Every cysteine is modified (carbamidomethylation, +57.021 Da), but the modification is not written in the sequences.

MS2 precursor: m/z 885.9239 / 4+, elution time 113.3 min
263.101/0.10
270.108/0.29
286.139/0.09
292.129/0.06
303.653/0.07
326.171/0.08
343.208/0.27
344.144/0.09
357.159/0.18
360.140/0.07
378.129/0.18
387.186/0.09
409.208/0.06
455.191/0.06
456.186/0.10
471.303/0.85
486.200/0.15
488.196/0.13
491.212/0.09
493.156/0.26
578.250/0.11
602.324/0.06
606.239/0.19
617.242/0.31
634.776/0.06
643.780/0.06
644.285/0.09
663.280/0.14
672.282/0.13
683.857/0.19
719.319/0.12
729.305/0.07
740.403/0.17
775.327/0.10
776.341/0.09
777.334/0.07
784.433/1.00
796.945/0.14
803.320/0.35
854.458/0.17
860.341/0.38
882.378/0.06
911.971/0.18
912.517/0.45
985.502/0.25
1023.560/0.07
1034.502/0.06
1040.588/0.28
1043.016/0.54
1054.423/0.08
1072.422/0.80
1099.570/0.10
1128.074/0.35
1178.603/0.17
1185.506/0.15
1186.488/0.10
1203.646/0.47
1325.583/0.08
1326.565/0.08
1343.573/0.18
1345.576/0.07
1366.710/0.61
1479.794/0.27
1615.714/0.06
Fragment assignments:
- 263.101: DF internal
- 270.108: GPD internal
- 286.139: GID internal
- 292.129: YQ internal
- 326.171: PDL internal
- 343.208: y3
- 344.144: DDI internal
- 357.159: PMQ internal
- 360.140: b3
- 378.129: DFD internal
- 387.186: DLTG internal
- 455.191: YYQ internal
- 456.186: WGPD internal
- 471.303: y4
- 486.200: PMQE internal
- 488.196: b4
- 491.212: IDFD internal
- 493.156: DFDD internal
- 602.324: y10++
- 617.242: b5
- 672.282: PMQEW internal
- 683.857: y11++
- 729.305: PMQEWG internal
- 740.403: y12++
- 775.327: a6
- 784.433: y7
- 796.945: y13++
- 803.320: b6
- 854.458: y14++
- 860.341: b7
- 911.971: y15++
- 912.517: y8
- 985.502: y16++
- 1023.560: y9-NH3
- 1034.502: y17-NH3++
- 1040.588: y9
- 1043.016: y17++
- 1072.422: b9
- 1099.570: y18++
- 1128.074: y19++
- 1178.603: y20++
- 1185.506: b10
- 1203.646: y10
- 1343.573: b12
- 1366.710: y11
- 1479.794: y12
Suggested sequence: MPMQEWGPDLTGIDFDDIIYYQKPTDKPAR, 75%; PMMQEWGPDLTGIDFDDIIYYQKPTDKPAR, 25%
These differ by one swap of neighbours.
Observed mass: 3539.666 Da

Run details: Biological source: Streptococcus mutans serotype C. Recorded for this sample: material: cytoplasmic membrane; medium: Terleckyj defined medium; genotype: wild type. Proteins were digested with trypsin. Instrument | Q Exactive HF.